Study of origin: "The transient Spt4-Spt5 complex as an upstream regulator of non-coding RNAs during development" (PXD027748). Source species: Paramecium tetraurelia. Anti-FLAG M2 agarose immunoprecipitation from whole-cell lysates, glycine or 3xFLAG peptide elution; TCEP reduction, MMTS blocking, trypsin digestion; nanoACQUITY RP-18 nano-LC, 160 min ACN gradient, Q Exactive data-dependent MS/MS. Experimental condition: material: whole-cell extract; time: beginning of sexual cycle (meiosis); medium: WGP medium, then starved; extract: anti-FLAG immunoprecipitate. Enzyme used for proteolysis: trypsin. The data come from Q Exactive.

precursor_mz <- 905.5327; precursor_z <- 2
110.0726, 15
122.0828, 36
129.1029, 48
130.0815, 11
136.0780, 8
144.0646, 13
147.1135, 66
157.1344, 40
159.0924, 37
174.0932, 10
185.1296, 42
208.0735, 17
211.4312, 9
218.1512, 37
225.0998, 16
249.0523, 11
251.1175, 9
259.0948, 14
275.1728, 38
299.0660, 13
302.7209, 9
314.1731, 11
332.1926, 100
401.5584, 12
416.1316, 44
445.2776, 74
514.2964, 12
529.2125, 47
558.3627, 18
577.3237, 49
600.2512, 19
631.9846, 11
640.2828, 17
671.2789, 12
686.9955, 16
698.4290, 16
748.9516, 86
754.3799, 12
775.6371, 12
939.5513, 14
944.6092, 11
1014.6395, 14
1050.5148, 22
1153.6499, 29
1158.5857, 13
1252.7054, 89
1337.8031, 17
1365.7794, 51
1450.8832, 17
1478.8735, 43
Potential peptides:
1. ALETPQRPFLVILGGAK (99%)
Modified residues: none
Elemental formula: C84H140N22O22
Theoretical neutral mass: 1809.0513 Da
Precursor mass error: -0.2 ppm
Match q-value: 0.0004
Neutral mass: 1809.051 Da
Residues the ladder does not order: A1-L2, P5-R7, P8-L10
Fragment ions:
| m/z | ion |
|---|---|
| 147.1135 | y1 +K |
| 218.1512 | y2 +A |
| 275.1728 | y3 +G |
| 332.1926 | y4 +G |
| 445.2776 | y5 +L |
| 558.3627 | y6 +I |
| 1014.6395 | y10 |
| 698.4290 | y13^2 +PQR |
| 748.9516 | y14^2 +T |
| 185.1296 | b2 +AL |
| 314.1731 | b3 +E |
| 1153.6499 | b10 |
| 577.3237 | b10^2 |
| 1252.7054 | b11 +V |
| 1365.7794 | b12 +I |
| 1478.8735 | b13 +L |
| 129.1029 | y1-18 |
| 157.1344 | a2 |
| 1337.8031 | a12 |
| 1450.8832 | a13 |